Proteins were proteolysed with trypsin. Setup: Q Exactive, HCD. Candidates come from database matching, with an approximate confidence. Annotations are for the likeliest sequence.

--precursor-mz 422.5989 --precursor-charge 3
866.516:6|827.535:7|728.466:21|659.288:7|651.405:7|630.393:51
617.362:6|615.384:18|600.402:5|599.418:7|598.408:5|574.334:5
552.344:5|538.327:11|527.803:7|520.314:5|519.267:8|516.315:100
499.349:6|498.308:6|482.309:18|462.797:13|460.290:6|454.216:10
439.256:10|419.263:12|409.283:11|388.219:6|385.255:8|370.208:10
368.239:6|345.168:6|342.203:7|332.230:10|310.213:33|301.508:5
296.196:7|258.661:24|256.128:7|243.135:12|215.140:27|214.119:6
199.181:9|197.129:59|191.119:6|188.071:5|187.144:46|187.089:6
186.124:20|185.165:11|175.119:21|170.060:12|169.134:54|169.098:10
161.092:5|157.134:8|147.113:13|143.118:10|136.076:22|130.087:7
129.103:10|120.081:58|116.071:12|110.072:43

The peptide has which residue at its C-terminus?
That is lysine (K).

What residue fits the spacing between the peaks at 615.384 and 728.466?
They sit 113.082 apart, and that matches leucine or isoleucine (L/I) (residue mass 113.084).

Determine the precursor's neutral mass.
The neutral mass is 1264.775 Da, from (m/z − 1.00728) × 3.

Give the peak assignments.
129.103 y1-H2O | 130.087 y1-NH3 | 147.113 y1 | 215.140 a2 | 243.135 b2 | 258.661 y4++ | 296.196 int(VPV) | 310.213 int(IVP) | 332.230 y2 | 342.203 b3 | 370.208 int(PSK(cam)) | 409.283 int(IVPV) | 419.263 y3 | 439.256 b4 | 462.797 y8++ | 498.308 y4-H2O | 516.315 y4 | 520.314 b5-H2O | 538.327 b5 | 615.384 y5 | 651.405 b6 | 728.466 y6 | 827.535 y7

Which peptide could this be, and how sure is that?
EIVPVLVPSK(cam)K
Estimated confidence: 90%
Runners-up: none found

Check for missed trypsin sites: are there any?
Count: 0.